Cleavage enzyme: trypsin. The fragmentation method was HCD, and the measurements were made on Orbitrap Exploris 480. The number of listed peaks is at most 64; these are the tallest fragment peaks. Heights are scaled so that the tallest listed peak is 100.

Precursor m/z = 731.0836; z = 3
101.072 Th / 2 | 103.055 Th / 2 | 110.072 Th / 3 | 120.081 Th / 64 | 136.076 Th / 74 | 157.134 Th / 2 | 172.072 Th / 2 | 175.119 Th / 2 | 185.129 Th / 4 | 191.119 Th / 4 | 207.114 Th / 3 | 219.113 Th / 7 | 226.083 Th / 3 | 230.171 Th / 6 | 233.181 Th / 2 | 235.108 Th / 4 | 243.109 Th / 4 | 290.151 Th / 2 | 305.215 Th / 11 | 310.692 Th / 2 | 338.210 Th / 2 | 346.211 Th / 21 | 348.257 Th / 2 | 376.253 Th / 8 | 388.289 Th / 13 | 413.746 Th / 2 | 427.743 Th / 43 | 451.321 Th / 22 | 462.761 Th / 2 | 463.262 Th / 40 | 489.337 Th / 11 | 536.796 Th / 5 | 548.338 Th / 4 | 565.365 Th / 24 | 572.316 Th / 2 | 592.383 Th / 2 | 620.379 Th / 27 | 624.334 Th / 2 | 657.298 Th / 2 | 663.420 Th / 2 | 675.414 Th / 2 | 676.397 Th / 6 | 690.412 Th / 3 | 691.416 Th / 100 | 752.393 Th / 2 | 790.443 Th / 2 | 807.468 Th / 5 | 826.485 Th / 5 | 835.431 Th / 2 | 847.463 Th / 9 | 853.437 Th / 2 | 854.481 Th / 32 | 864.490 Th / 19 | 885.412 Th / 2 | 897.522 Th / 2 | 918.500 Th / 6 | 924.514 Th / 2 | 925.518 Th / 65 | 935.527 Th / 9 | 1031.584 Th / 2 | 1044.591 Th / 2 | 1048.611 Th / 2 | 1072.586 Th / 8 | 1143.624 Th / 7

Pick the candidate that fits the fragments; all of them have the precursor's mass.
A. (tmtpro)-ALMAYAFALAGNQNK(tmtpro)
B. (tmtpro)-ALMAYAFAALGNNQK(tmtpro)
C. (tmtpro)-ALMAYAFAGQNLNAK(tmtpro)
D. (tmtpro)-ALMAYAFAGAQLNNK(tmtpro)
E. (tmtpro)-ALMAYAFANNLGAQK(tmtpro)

(tmtpro)-ALMAYAFALAGNQNK(tmtpro), choice A.

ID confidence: 0.99
Ion assignments:
- 101.072: imm(Q)
- 120.081: imm(F)
- 136.076: imm(Y)
- 157.134: AL-CO internal
- 172.072: GN internal
- 185.129: AL internal
- 191.119: AF-CO internal
- 207.114: AY-CO internal
- 219.113: AF internal
- 235.108: AY internal
- 243.109: NQ internal
- 290.151: AFA internal
- 305.215: tag ion
- 348.257: a1
- 376.253: b1
- 451.321: y1
- 489.337: b2
- 548.338: y2-NH3
- 565.365: y2
- 592.383: a3
- 620.379: b3
- 663.420: a4
- 675.414: y3-H2O
- 676.397: y3-NH3
- 691.416: b4
- 790.443: y4-NH3
- 807.468: y4
- 826.485: a5
- 847.463: y5-NH3
- 854.481: b5
- 864.490: y5
- 897.522: a6
- 918.500: y6-NH3
- 925.518: b6
- 935.527: y6
- 1031.584: y7-NH3
- 1044.591: a7
- 1048.611: y7
- 1072.586: b7
- 1143.624: b8